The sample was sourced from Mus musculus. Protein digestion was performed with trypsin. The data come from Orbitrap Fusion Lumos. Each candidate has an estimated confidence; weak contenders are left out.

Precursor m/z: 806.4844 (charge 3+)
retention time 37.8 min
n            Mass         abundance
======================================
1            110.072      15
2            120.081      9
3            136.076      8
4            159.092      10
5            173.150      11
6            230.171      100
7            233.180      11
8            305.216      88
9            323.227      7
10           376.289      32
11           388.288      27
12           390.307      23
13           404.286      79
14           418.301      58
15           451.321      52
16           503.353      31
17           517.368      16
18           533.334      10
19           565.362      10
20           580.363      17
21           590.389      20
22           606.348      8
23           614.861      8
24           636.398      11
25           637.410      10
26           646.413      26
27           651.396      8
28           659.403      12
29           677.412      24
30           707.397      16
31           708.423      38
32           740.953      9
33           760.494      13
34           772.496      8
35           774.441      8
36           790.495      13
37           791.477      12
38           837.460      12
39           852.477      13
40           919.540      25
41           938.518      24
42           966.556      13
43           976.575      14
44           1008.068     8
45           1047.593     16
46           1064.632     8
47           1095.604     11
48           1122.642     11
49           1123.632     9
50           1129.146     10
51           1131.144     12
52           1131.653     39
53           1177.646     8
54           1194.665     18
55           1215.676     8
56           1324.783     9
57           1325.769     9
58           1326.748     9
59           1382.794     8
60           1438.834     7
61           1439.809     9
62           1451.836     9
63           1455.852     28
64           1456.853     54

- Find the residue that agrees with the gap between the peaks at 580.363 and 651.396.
  The residue matching the gap of 71.033 is alanine (A), residue mass 71.037.

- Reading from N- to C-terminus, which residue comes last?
  Lysine (K)

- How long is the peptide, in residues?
  14 residues in total.

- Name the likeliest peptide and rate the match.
  (tmtpro)-VVSSIEQK(tmtpro)TEGAEK(tmtpro) (90%)

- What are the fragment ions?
    451.32 y1
  580.36 y2
  651.40 y3
  708.42 y4
  837.46 y5
  938.52 y6
  404.29 b1
  503.35 b2
  590.39 b3
  677.41 b4
  790.50 b5
  919.54 b6
  1047.59 b7
  659.40 b4-H2O
  772.50 b5-H2O
  376.29 a1
  305.22 cleaved tag

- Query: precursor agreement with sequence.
  The computed m/z is 806.4738; the error is therefore +13.2 ppm.